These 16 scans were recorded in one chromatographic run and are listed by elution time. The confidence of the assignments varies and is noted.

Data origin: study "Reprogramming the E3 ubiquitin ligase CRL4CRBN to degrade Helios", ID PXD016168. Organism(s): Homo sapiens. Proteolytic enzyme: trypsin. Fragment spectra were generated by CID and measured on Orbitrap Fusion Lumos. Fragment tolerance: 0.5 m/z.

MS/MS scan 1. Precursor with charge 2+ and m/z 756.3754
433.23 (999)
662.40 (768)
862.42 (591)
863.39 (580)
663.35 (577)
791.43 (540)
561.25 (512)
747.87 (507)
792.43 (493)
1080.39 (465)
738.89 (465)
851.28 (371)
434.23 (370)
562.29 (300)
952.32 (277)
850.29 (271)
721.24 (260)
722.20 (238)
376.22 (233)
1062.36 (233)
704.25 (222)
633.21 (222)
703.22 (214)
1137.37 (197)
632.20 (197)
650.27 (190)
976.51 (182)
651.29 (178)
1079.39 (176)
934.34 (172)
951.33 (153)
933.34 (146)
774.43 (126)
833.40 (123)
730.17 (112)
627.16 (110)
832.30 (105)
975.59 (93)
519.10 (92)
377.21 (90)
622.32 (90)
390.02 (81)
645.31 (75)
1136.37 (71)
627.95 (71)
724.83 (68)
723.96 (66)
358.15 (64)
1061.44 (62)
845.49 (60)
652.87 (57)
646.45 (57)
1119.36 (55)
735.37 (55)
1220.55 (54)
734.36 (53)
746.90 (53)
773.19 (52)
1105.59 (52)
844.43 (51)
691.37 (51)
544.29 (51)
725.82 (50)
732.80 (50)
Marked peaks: y1-H2O (358.15); y1 (376.22); b3-H2O (390.02); y2 (433.23); y2 isotope (434.23); b4-H2O (519.10); y3-NH3 (544.29); y3 (561.25); b5-H2O (632.20); y4-NH3 (645.31); b5 (650.27); y4 (662.40); b6-H2O (703.22); b6 (721.24); precursor-H2O++ (747.87); y5-NH3 (774.43); y5 (791.43); b7-H2O (832.30); y6-H2O (844.43); y6-NH3 (845.49); b7 (850.29); y6 (862.42); b8-H2O (933.34); b8 (951.33); y7 (975.59); b9-H2O (1061.44); b9-NH3 (1062.36); b9 (1079.39); b10-NH3 (1119.36); b10 (1136.37)
Likeliest peptide: EYDELAETQGK(tmt)
Confidence: very strong, 99%
Modifications: a TMT 6/10/11-plex tag on K11 | Intensity explained: 54% | Order not fixed by the main ion series: E1-E4

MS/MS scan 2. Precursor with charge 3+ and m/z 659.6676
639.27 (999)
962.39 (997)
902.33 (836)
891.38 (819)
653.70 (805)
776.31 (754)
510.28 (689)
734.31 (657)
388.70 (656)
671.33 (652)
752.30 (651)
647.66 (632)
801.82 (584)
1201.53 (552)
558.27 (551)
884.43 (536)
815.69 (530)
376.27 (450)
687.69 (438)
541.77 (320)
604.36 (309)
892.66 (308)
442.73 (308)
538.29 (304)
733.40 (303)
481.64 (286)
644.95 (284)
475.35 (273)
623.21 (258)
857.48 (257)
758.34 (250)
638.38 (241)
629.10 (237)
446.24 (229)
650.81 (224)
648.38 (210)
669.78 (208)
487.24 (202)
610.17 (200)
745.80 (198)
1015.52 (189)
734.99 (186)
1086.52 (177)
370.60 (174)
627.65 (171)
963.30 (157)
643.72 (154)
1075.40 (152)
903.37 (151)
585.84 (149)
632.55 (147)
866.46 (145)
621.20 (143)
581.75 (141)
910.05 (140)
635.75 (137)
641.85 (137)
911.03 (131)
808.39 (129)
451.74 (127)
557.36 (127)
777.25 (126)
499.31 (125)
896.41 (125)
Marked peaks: y7++ (446.24); y8++ (481.64); b2 (487.24); b8-H2O++ (499.31); y4 (510.28); y9++ (538.29); b3 (558.27); y10++ (581.75); y11++ (610.17); y5 (639.27); y12-H2O++ (644.95); b11++ (669.78); b4 (671.33); b12++ (734.31); y14++ (745.80); b5 (758.34); y6 (776.31); y6 isotope (777.25); b13++ (815.69); b14-H2O++ (857.48); b14++ (866.46); b7-H2O (884.43); y7 (891.38); b15++ or b7 (902.33); y8 (962.39); y8 isotope (963.30); b8 (1015.52); y9 (1075.40); b9 (1086.52); b10 (1201.53)
Likeliest peptide: (tmt)-QEALSGSLADHEYTAR
Confidence: very strong, 99%
Modifications: a TMT 6/10/11-plex tag on the N-terminus | Intensity explained: 56% | Order not fixed by the main ion series: Q1-E2, A15-R16

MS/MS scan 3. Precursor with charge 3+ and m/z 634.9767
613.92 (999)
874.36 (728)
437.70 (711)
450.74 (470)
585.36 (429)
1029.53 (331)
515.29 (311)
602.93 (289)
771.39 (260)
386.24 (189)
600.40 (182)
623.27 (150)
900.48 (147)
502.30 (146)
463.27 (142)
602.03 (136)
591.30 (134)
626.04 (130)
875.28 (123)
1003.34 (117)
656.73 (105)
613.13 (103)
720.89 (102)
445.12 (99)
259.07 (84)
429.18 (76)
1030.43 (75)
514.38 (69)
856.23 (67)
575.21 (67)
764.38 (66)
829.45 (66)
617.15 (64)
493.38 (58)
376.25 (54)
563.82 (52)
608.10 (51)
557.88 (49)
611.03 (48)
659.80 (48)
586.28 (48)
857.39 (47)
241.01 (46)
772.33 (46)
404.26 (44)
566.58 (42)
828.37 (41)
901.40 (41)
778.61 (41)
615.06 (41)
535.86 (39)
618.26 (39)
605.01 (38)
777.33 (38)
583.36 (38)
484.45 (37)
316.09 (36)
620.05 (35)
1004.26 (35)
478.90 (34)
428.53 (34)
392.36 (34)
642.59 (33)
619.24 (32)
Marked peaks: y4-H2O or b6++ (386.24); y4 (404.26); y9++ (437.70); b7++ (450.74); y10++ (502.30); b4 (514.38); b8++ (515.29); b9++ (563.82); y6 (575.21); b5 (585.36); b5 isotope (586.28); y12++ (659.80); b6 (771.39); b6 isotope (772.33); y8 (777.33); b15++ (829.45); y9 (874.36); y9 isotope (875.28); b7 (900.48); b7 isotope (901.40); y10 (1003.34); y10 isotope (1004.26); b8 (1029.53); b8 isotope (1030.43)
Likeliest peptide: (tmt)-AAAAAWEEPS(fo)SGNGTAR
Confidence: weak, 40%
Lower-ranked matches: (tmt)-AAAAAWEEPSS(fo)GNGTAR (weak, 40%)

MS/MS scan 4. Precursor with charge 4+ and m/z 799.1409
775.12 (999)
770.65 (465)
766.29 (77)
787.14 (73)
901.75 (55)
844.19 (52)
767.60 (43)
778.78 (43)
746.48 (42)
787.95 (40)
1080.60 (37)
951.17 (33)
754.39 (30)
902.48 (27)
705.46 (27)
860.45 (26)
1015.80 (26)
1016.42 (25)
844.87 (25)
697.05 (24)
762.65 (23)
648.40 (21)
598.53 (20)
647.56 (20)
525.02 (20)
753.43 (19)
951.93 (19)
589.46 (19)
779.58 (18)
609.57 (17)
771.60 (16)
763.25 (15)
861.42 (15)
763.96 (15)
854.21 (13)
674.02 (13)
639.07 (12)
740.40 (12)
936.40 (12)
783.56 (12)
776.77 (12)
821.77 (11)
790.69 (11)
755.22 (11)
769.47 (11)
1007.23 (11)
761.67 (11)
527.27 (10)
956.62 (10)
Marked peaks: b10++ (697.05); b11-H3PO4++ (705.46); b11++ (754.39); b12-H3PO4++ (762.65); precursor-H3PO4++++ (775.12); y10++ (844.19); y5 (860.45); y5 isotope (861.42); y11++ (901.75); y12++ (951.17); y13++ (1015.80)
Likeliest peptide: (tmt)-VTVSS(ph)DHEEVDNPEEK(tmt)PEEEK(tmt)
Confidence: weak, 45%
Lower-ranked matches: (tmt)-VTVS(ph)SDHEEVDNPEEK(tmt)PEEEK(tmt) (weak, 40%); (tmt)-VT(ph)VSSDHEEVDNPEEK(tmt)PEEEK(tmt) (very weak, 10%)

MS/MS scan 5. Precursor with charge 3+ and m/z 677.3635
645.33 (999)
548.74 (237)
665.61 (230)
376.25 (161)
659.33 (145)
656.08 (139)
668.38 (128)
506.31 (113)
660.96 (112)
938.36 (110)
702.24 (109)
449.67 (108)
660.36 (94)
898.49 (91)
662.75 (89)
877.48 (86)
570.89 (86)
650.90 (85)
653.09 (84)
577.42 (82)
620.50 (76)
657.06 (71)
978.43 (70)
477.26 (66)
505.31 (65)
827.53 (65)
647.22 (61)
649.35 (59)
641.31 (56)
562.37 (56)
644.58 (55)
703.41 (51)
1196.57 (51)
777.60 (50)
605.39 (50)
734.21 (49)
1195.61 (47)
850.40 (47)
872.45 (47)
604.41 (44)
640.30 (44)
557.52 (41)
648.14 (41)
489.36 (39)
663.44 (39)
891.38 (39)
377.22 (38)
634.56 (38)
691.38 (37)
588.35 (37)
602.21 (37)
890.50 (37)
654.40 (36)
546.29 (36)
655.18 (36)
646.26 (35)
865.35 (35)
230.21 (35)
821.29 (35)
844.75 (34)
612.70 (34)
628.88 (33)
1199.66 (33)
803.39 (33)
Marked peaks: y1 (376.25); y1 isotope (377.22); b7++ (449.67); y2 (505.31); b8++ (506.31); b9++ (570.89); y3-H2O (588.35); b10++ (605.39); b11++ (656.08); y10++ (659.33); y4-H2O (702.24); y5-H2O (803.39); b6 (827.53); y6 (890.50); b7 (898.49)
Likeliest peptide: (tmt)-GNDTPLALES(-h2o)TNTEK(tmt)
Confidence: very weak, 25%
Lower-ranked matches: (tmt)-GNDTPLALEST(-h2o)NTEK(tmt) (very weak, 5%)

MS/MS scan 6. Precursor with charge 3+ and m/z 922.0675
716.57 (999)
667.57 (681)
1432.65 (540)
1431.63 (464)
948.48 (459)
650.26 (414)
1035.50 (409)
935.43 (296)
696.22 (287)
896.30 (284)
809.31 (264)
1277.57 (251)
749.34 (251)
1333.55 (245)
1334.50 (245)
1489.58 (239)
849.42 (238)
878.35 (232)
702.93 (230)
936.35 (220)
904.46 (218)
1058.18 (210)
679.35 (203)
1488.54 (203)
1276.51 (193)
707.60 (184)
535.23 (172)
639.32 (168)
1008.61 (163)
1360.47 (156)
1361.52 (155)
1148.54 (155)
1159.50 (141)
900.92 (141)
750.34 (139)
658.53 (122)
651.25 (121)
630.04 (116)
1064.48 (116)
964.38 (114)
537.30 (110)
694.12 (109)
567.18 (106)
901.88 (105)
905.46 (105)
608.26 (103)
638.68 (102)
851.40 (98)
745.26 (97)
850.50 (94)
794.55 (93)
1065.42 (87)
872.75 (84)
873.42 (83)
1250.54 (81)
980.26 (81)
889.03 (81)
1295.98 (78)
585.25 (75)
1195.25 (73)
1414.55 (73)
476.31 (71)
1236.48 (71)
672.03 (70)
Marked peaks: b2 (476.31); y4 (535.23); y5 (650.26); y5 isotope (651.25); y12++ (667.57); y13++ (702.93); b12++ (716.57); b13++ (745.26); y6 (749.34); y6 isotope (750.34); b5 (849.42); b5 isotope (850.50); y7 (878.35); y18++ (900.92); y8 (935.43); y8 isotope (936.35); b6 (964.38); b18++ (1008.61); b19++ (1058.18); y9 (1064.48); y9 isotope (1065.42); y11 (1276.51); b23++ (1295.98); y12 (1333.55); y12 isotope (1334.50); b11 (1360.47); b11 isotope (1361.52); b12-NH3 (1414.55); b12 (1431.63); b13 (1488.54)
Likeliest peptide: (tmt)-FVDEEDGGD(-h2o)GQAGPDEGEVDSC(cam)LR
Confidence: moderate, 75%

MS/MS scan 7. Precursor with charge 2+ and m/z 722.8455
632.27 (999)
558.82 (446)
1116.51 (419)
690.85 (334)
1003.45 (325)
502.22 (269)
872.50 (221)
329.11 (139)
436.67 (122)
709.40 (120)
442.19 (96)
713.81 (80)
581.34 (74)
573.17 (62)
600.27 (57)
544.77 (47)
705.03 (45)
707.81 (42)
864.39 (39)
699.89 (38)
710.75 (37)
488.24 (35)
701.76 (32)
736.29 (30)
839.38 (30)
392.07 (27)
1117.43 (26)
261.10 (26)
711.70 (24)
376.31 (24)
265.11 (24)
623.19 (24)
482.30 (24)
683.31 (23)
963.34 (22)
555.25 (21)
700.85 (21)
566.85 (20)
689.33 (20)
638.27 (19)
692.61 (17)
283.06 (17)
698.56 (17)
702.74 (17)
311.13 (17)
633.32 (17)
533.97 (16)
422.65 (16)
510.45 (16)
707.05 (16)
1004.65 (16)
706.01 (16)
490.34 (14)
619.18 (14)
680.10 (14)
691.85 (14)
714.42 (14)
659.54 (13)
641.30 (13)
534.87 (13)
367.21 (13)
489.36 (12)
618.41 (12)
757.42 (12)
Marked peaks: y2 (329.11); b6++ (436.67); y3 (442.19); b2 (482.30); b7++ (502.22); y4-H2O (555.25); b8++ (558.82); y4 (573.17); b3 (581.34); b9++ (632.27); b5 (709.40); precursor-H2O++ (713.81); y5 (736.29); y7 (864.39); b6 (872.50); y8 (963.34); b7 (1003.45); b8 (1116.51); b8 isotope (1117.43)
Likeliest peptide: (tmt)-HDVGAYMLM(ox)Y
Confidence: very strong, 99%
Modifications: a TMT 6/10/11-plex tag on the N-terminus and oxidation on M9 | Intensity explained: 73% | Order not fixed by the main ion series: H1-D2, G4-A5

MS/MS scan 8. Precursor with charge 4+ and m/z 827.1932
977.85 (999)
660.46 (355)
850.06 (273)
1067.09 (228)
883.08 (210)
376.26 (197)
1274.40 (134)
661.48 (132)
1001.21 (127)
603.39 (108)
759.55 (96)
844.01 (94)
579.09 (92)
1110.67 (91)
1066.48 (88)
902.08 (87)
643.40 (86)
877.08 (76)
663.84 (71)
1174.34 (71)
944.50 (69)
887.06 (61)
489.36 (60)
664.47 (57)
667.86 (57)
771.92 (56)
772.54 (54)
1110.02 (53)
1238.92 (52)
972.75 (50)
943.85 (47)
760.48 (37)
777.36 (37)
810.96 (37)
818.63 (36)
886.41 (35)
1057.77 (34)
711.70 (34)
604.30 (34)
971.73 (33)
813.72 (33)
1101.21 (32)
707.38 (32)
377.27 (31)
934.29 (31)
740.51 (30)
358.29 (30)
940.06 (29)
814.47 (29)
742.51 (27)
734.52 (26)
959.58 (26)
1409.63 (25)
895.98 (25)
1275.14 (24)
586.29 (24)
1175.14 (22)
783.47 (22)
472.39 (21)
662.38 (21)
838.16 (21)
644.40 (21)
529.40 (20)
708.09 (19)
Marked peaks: y1 (376.26); y1 isotope (377.27); y2 (489.36); b5++ (529.40); b6++ (579.09); y3 (603.39); y3 isotope (604.30); y4-NH3 (643.40); y4-NH3 isotope (644.40); y4 (660.46); y4 isotope (661.48); b9++ (707.38); y5-NH3 (742.51); y5 (759.55); y5 isotope (760.48); b10++ (771.92); b12++ (886.41); y7 (959.58); b14++ (972.75); b15++ (1001.21); b16++ or y19-H2O++ (1066.48); b17++ (1110.02); b20++ (1274.40)
Likeliest peptide: (tmt)-QK(tmt)PMNVGLSETQN(deam)GGMSQEAVGNIK(tmt)
Confidence: strong, 90%
Lower-ranked matches: (tmt)-QK(tmt)PMNVGLSETQ(deam)NGGMSQEAVGNIK(tmt) (very weak, 5%)
Modifications: a TMT 6/10/11-plex tag on the N-terminus, a TMT 6/10/11-plex tag on K2, deamidation on N13 and a TMT 6/10/11-plex tag on K25 | Intensity explained: 37% | Order not fixed by the main ion series: Q1-N5, G7-S9, T11-Q12, N13-G14, M16-S17, E19-A20

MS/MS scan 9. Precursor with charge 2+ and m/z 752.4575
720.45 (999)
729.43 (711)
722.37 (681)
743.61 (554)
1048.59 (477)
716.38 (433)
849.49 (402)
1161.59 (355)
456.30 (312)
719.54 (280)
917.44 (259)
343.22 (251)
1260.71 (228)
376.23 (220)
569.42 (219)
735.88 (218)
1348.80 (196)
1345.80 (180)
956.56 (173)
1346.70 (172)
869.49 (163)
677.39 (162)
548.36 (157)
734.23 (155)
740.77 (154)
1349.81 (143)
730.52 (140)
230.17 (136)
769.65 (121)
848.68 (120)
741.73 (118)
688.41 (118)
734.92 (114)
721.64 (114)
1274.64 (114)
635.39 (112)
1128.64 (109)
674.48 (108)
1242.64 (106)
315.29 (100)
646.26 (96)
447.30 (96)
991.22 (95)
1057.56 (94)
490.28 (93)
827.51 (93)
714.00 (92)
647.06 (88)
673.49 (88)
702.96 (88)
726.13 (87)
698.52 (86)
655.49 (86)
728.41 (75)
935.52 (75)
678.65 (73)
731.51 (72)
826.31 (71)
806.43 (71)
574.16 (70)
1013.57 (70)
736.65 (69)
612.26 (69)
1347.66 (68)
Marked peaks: a1 (315.29); b1 (343.22); y1 (376.23); y2 (447.30); b2 (456.30); y3 (548.36); b3 (569.42); y4 (677.39); b4 (698.52); precursor-H2O++ (743.61); y5 (806.43); b5 (827.51); y6-H2O (917.44); y6 (935.52); b6 (956.56); y7 (1048.59); b7 (1057.56); b8 (1128.64); y8 (1161.59)
Likeliest peptide: (tmt)-LIIT(fo)EETAK(tmt)
Confidence: strong, 90%
Modifications: a TMT 6/10/11-plex tag on the N-terminus, formylation on T4 and a TMT 6/10/11-plex tag on K9 | Intensity explained: 33% | Order not fixed by the main ion series: none

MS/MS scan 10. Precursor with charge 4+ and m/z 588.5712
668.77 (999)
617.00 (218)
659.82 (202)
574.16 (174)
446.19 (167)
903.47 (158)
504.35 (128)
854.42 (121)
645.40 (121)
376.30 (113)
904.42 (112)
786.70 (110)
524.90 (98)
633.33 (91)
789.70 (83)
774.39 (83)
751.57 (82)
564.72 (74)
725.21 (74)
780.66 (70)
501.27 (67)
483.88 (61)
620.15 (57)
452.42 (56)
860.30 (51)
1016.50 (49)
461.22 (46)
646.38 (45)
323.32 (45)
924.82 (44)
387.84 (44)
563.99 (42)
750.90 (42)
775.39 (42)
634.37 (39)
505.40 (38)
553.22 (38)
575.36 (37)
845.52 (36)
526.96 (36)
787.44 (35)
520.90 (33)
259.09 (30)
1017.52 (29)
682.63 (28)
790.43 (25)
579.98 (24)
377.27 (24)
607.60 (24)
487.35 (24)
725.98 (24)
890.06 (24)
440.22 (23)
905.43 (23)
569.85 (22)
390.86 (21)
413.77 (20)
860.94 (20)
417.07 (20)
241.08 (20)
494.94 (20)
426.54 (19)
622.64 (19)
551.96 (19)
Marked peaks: y1 (376.30); y1 isotope (377.27); y9+++ (446.19); b2 (461.22); y2-NH3 (487.35); y2 (504.35); y2 isotope (505.40); b12+++ (524.90); b9-H2O++ or b14+++ (617.00); y3 (633.33); y3 isotope (634.37); b4 (645.40); b4 isotope (646.38); y9++ (668.77); b11++ (750.90); b5 (774.39); b5 isotope (775.39); b12++ (786.70); y11++ (789.70); y12++ (854.42); b6 (903.47); b6 isotope (904.42); b7 (1016.50); b7 isotope (1017.52)
Likeliest peptide: (tmt)-AC(cam)LAEELPHIHAFEQK(tmt)
Confidence: very strong, 99%
Modifications: a TMT 6/10/11-plex tag on the N-terminus, carbamidomethylation on C2 and a TMT 6/10/11-plex tag on K16 | Intensity explained: 63% | Order not fixed by the main ion series: A1-C2, L3-A4, P8-H11

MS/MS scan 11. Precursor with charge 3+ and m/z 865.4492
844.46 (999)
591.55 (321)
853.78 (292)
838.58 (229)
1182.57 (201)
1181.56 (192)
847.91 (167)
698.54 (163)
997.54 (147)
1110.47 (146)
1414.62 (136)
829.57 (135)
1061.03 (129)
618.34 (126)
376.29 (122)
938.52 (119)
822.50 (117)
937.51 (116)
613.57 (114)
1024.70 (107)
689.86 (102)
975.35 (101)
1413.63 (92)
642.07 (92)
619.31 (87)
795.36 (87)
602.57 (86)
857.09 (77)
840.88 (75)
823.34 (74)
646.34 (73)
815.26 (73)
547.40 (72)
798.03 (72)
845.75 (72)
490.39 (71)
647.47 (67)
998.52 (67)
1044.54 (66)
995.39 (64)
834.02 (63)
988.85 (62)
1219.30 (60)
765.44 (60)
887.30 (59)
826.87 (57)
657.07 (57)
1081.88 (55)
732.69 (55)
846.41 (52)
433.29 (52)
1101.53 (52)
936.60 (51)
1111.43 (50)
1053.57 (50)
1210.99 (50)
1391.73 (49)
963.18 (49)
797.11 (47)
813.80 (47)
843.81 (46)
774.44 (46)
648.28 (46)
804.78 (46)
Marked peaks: y1 (376.29); y9++ (591.55); b11++ (613.57); y4 (618.34); y10++ (642.07); b13-H2O++ (698.54); y5 (765.44); y6 (822.50); y6 isotope (823.34); b9 (997.54); b9 isotope (998.52); b21++ (1110.47); y9 (1181.56); b13 (1413.63)
Likeliest peptide: (tmt)-IGGDAATT(-h2o)VNNSTPDFGFGGQK(tmt)
Confidence: very weak, 20%
Lower-ranked matches: (tmt)-EM(ox)IPFAVVGSDHEYQVNGK(tmt) (very weak, 15%); (tmt)-IGGDAAT(-h2o)TVNNSTPDFGFGGQK(tmt) (very weak, 5%); (tmt)-IGGD(-h2o)AATTVNNSTPDFGFGGQK(tmt) (very weak, 5%)

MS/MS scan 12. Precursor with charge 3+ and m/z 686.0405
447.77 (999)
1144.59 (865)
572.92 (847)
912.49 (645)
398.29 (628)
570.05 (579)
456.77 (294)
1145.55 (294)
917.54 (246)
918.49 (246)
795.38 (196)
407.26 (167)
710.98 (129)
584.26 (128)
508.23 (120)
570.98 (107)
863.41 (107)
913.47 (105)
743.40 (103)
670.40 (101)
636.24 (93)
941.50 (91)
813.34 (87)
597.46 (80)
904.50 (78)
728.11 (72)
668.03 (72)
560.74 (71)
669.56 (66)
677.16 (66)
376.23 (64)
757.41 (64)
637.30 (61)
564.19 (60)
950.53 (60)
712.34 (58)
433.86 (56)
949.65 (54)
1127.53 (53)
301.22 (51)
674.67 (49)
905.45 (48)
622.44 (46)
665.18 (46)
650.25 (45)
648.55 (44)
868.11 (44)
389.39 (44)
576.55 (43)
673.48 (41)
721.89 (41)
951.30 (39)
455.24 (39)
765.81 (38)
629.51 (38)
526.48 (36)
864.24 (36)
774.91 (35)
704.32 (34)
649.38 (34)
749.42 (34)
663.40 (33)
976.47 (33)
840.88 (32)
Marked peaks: b1 (301.22); b2 (398.29); b6++ (407.26); b3 (455.24); b7++ (456.77); y4 (508.23); y10++ (572.92); b4 (584.26); b10++ (597.46); y11++ (622.44); y5 (636.24); b12++ (710.98); b5 (712.34); y6 (749.42); b13++ (774.91); b6-H2O (795.38); b6 (813.34); y7 (863.41); y7 isotope (864.24); b15++ (868.11); b7 (912.49); b7 isotope (913.47); b16++ (941.50); y8 (976.47); y10-NH3 (1127.53); y10 (1144.59); y10 isotope (1145.55)
Likeliest peptide: (tmt)-APGEQTVPALNLQN(deam)AFR
Confidence: strong, 95%
Modifications: a TMT 6/10/11-plex tag on the N-terminus and deamidation on N14 | Intensity explained: 58% | Order not fixed by the main ion series: P8-A9, N14-A15

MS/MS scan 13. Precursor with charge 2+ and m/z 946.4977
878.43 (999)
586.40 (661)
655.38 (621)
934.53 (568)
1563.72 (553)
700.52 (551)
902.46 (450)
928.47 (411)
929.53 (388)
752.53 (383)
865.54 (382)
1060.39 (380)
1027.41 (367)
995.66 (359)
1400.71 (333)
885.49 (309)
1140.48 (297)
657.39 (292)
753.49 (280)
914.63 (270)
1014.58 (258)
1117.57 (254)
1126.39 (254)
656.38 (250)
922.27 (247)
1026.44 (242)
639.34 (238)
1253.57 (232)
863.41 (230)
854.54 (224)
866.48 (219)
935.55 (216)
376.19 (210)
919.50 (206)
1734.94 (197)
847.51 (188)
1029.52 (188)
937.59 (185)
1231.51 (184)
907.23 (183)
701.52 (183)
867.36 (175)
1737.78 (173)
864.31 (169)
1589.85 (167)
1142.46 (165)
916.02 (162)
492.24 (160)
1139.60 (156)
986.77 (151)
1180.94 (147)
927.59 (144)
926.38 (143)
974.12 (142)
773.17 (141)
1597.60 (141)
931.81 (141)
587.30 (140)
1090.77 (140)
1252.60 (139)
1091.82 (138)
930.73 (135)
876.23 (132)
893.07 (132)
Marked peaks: b2 (492.24); b3 (639.34); y12++ (700.52); b4 (752.53); b5-H2O (847.51); y8 (863.41); b5 (865.54); b5 isotope (866.48); y9 (1026.44); y10 (1139.60); b8 (1142.46); y11 (1252.60)
Likeliest peptide: (tmt)-VYFLIYGGSTEEQR selected as M+1
Confidence: weak, 55%
Lower-ranked matches: (tmt)-VYFLIYGGSTEEQ(deam)R (very weak, 10%)

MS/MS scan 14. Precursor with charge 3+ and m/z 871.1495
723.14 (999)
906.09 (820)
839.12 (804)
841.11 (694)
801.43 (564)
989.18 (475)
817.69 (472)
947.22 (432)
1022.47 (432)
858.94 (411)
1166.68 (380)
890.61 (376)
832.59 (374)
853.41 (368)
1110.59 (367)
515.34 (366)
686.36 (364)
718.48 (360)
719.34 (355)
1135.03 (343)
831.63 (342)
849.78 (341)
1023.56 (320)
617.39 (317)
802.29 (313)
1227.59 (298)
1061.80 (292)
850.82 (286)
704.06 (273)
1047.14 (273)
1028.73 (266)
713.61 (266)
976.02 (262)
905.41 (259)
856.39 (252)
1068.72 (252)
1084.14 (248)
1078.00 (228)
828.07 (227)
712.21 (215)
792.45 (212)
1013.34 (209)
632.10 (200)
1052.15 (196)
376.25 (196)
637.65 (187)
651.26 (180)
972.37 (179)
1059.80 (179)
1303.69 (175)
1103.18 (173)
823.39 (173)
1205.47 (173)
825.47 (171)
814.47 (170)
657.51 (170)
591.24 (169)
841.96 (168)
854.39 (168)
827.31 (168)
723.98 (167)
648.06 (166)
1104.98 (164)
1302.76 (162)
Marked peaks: y1 (376.25); y4 (617.39); b4 (686.36); y5 (718.48); b10++ (723.14); b5 (801.43); b5 isotope (802.29); y6 (831.63); b12++ (841.11); b13++ (890.61); y14++ (905.41); b14++ (947.22); b17++ (1061.80); y18++ (1135.03); y9 (1166.68)
Likeliest peptide: (tmt)-LDLDDGRWEDVHVITGALK(tmt) selected as M+1
Confidence: very strong, 99%
Modifications: a TMT 6/10/11-plex tag on the N-terminus and a TMT 6/10/11-plex tag on K19 | Intensity explained: 32% | Order not fixed by the main ion series: D2-D4, G6-D10, V11-H12, G16-A17

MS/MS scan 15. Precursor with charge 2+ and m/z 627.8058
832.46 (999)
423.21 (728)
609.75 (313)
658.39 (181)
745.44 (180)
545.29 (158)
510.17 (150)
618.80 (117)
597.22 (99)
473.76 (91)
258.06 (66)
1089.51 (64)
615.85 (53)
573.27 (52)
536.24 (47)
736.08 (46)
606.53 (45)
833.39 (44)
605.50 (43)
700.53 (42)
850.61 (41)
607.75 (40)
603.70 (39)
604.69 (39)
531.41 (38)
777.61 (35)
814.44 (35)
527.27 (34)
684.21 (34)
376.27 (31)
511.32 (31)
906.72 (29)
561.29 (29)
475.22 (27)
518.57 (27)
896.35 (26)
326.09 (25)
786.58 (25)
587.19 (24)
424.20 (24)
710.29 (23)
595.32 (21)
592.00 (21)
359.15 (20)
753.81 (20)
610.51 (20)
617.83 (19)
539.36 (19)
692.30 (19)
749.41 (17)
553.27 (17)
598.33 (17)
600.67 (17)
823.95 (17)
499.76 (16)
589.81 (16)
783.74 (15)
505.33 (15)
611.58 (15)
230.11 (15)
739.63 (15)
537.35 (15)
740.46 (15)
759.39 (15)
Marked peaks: y2 (326.09); b1 (359.15); y3 (423.21); y3 isotope (424.20); y4 (510.17); y4 isotope (511.32); b2-H2O (527.27); b2 (545.29); y5 (597.22); y5 isotope (598.33); precursor-H2O++ (618.80); b3 (658.39); y6 (710.29); b4 (745.44); b5-H2O (814.44); b5 (832.46); b5 isotope (833.39); y7 (896.35); b7 (1089.51)
Likeliest peptide: (tmt)-EWLSSPC(cam)F
Confidence: very strong, 99%
Modifications: a TMT 6/10/11-plex tag on the N-terminus and carbamidomethylation on C7 | Intensity explained: 65% | Order not fixed by the main ion series: none

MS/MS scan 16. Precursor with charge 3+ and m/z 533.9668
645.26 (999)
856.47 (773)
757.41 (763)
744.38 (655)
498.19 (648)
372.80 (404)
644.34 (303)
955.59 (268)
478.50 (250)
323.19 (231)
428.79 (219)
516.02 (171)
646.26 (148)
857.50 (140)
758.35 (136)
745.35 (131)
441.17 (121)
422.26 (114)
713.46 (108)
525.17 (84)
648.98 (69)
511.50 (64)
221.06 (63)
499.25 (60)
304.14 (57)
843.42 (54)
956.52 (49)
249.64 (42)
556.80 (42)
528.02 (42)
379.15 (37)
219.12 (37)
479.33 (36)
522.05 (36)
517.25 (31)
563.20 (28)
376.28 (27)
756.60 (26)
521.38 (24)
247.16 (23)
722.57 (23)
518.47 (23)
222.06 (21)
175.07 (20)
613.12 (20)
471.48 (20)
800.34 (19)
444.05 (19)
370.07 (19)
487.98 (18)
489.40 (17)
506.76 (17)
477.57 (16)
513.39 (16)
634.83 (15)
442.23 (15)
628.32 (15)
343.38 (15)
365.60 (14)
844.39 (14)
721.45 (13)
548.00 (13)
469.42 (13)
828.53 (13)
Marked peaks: y1 (175.07); y3++ (221.06); y4++ (249.64); y2 (304.14); y5++ (323.19); y6++ (372.80); y7++ (422.26); b5++ (428.79); y3 (441.17); y3 isotope (442.23); b6++ (478.50); y4 (498.19); y4 isotope (499.25); b3 (644.34); y5 (645.26); y5 isotope (646.26); b9++ (648.98); b10++ (713.46); y6 (744.38); y6 isotope (745.35); b4 (757.41); b4 isotope (758.35); y7 (843.42); y7 isotope (844.39); b5 (856.47); b5 isotope (857.50); b6 (955.59)
Likeliest peptide: (tmt)-LWDLVVFGHER
Confidence: very strong, 99%
Modifications: a TMT 6/10/11-plex tag on the N-terminus | Intensity explained: 86% | Order not fixed by the main ion series: L1-D3